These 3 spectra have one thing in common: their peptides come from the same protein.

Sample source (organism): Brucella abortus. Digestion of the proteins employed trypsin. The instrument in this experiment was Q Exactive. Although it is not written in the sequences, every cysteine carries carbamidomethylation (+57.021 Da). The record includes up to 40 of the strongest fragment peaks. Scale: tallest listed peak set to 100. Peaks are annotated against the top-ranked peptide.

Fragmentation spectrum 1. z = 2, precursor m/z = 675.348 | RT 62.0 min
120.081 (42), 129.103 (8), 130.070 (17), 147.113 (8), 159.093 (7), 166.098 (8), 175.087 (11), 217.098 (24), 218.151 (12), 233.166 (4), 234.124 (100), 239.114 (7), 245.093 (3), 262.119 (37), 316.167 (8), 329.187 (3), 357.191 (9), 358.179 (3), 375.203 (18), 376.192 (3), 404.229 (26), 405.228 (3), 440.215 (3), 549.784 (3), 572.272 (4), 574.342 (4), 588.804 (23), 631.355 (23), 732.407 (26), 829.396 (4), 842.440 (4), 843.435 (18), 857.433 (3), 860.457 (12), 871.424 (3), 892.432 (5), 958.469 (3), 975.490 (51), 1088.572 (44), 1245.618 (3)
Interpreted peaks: [(147.113, "y1 +K"), (218.151, "y2 +A"), (404.229, "y3 +W"), (574.342, "y5 +GL"), (631.355, "y6 +G"), (732.407, "y7 +T"), (860.457, "y8 +Q"), (975.490, "y9 +D"), (1088.572, "y10 +L"), (262.119, "b2 +NF"), (375.203, "b3 +L"), (129.103, "y1-H2O"), (842.440, "y8-H2O"), (843.435, "y8-NH3"), (958.469, "y9-NH3"), (245.093, "b2-NH3"), (357.191, "b3-H2O"), (358.179, "b3-NH3"), (234.124, "a2"), (120.081, "F immonium"), (159.093, "W immonium")]
Peptide call: NFLDQTGGLWAK
Assignment confidence: confident, 99%

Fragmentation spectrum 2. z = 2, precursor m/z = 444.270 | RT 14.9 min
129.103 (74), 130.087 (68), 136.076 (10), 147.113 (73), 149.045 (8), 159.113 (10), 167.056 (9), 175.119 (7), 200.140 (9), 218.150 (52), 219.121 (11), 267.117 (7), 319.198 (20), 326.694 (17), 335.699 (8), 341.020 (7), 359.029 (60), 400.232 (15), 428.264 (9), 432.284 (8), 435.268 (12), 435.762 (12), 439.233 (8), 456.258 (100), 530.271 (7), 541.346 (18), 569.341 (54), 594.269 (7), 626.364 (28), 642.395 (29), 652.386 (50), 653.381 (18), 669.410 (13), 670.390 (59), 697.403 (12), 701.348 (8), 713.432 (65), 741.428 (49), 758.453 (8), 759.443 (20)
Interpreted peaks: [(147.113, "y1 +K"), (218.150, "y2 +A"), (319.198, "y3 +T"), (432.284, "y4 +I"), (456.258, "b4"), (569.341, "b5 +I"), (670.390, "b6 +T"), (335.699, "b6(2+)"), (741.428, "b7 +A"), (129.103, "y1-H2O"), (130.087, "y1-NH3"), (200.140, "y2-H2O"), (439.233, "b4-NH3"), (652.386, "b6-H2O"), (326.694, "b6-H2O(2+)"), (428.264, "a4"), (541.346, "a5"), (642.395, "a6"), (713.432, "a7"), (435.268, "precursor-H2O(2+)"), (435.762, "precursor-NH3(2+)")]
Peptide call: RVAEITAK
Assignment confidence: confident, 99%

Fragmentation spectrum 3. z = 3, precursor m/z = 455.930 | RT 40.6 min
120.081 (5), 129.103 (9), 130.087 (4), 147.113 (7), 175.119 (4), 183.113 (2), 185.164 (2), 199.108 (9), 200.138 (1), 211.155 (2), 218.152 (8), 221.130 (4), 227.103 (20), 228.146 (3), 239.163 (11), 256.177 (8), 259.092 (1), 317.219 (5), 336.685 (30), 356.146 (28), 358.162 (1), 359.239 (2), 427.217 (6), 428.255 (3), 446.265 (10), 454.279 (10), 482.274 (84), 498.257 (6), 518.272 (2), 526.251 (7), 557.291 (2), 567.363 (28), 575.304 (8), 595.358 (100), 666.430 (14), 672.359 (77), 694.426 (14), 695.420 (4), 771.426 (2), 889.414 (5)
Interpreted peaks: [(147.113, "y1 +K"), (218.152, "y2 +A"), (317.219, "y3 +V"), (446.265, "y4 +E"), (575.304, "y5 +E"), (672.359, "y6 +P"), (336.685, "y6(2+)"), (771.426, "y7 +V"), (256.177, "b2 +RV"), (482.274, "b4 +PE"), (595.358, "b5 +L"), (694.426, "b6 +V"), (129.103, "y1-H2O"), (130.087, "y1-NH3"), (200.138, "y2-H2O"), (428.255, "y4-H2O"), (557.291, "y5-H2O"), (454.279, "a4"), (567.363, "a5"), (666.430, "a6"), (199.108, "internal PE-CO"), (227.103, "internal PE"), (259.092, "internal EE"), (356.146, "internal PEE"), (358.162, "internal EEV"), (526.251, "internal PEEVA")]
Peptide call: RVPELVPEEVAK
Assignment confidence: confident, 99%

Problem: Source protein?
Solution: NAD(P)H dehydrogenase (quinone) (BruAb1_1054, Q57D82).

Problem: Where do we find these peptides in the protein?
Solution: RVPELVPEEVAK (37-48), NFLDQTGGLWAK (89-100), RVAEITAK (189-196).

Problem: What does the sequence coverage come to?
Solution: Coverage by residue: 32 of 199 (16%).